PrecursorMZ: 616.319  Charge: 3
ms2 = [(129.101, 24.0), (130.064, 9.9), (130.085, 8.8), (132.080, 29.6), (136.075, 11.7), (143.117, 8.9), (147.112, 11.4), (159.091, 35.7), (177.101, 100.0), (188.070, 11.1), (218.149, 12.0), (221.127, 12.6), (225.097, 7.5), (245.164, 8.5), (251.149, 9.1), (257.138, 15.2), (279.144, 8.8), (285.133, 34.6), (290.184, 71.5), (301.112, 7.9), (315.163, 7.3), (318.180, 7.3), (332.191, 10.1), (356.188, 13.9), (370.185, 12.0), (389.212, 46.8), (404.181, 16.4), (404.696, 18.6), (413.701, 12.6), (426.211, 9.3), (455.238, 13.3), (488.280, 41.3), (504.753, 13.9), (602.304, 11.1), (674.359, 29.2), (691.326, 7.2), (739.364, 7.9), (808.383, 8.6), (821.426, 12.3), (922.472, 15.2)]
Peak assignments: 147.112 (y_1), 218.149 (y_2), 332.191 (y_3), 389.212 (y_4), 488.280 (y_5), 674.359 (y_6), 821.426 (y_7), 922.472 (y_8), 318.180 (b_2), 455.238 (b_3), 602.304 (b_4), 739.364 (b_5), 370.185 (b_5++), 413.701 (b_6++), 129.101 (y_1-H2O), 130.085 (y_1-NH3), 315.163 (y_3-NH3), 808.383 (b_6-H2O), 404.696 (b_6-H2O++), 504.753 (b_8-H2O++), 177.101 (a_1), 290.184 (a_2), 225.097 (int HS), 251.149 (int LH), 257.138 (int HF-CO), 285.133 (int HF), 159.091 (immonium W)
First choice: [Carbamidomethyl]-FLHFHSVTFWVGNAK (favoured, 70%); something else (outside chance, 30%)

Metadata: Sample conditions: genotype: wild type. Digestion of the proteins employed trypsin. Which fragmentation method? HCD.